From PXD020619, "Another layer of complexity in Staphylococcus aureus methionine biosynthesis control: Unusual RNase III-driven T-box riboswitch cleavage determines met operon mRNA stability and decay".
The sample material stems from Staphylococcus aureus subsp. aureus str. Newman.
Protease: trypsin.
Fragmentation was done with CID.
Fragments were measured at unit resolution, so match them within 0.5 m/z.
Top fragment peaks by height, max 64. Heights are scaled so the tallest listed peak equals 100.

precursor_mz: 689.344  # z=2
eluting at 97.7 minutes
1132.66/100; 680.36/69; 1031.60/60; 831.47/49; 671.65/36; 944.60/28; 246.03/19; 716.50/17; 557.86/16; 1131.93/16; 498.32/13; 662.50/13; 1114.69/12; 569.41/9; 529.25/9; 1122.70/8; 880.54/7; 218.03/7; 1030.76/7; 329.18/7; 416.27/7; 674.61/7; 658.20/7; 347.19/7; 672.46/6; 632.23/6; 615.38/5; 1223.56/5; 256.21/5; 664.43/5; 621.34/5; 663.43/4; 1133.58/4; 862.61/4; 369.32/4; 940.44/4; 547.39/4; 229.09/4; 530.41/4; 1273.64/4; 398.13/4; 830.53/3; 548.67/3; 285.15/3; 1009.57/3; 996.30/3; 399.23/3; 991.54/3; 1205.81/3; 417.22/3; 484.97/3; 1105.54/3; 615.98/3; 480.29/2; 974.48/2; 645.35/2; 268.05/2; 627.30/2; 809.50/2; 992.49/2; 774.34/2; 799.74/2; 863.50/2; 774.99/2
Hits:
1. NMTSLDFAEITK[+8.0142] (0.99)
Modifications: a heavy SILAC label on K12
Intensity explained: 74%
Bond coverage: 10 of 11
Species: Staphylococcus aureus
Neutral mass: 1376.673 Da
Order taken from the database: N1-M2
Labelled peaks: 1132.66: y10, 680.36: p-H2O^2, 1031.60: y9, 831.47: y7, 944.60: y8, 246.03: b2, 716.50: y6, 557.86: y10-H2O^2, 498.32: y4, 662.50: b6, 1114.69: y10-H2O, 569.41: y5, 529.25: b5-H2O, 1122.70: b10, 880.54: b8, 329.18: b3-H2O, 347.19: b3, 1223.56: b11, 256.21: y2, 663.43: b6 isotope, 1133.58: y10 isotope, 369.32: y3, 547.39: b5, 229.09: b2-NH3, 1009.57: b9, 991.54: b9-H2O, 1105.54: b10-NH3, 480.29: y4-H2O, 645.35: b6-NH3, 809.50: b7